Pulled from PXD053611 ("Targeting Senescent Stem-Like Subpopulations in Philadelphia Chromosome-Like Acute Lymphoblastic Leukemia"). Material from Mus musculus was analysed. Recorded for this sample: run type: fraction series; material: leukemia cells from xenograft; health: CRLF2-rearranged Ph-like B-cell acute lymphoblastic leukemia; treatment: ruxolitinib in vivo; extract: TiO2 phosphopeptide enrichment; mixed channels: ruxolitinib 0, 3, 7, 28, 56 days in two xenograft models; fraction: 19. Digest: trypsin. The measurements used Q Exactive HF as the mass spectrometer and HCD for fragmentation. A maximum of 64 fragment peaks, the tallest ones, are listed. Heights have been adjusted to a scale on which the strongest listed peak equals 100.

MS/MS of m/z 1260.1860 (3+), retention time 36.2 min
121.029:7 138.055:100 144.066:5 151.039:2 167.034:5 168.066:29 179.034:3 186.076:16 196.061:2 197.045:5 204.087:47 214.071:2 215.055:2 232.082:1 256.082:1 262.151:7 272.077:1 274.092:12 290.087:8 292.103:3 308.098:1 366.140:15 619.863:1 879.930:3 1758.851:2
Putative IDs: no reliable match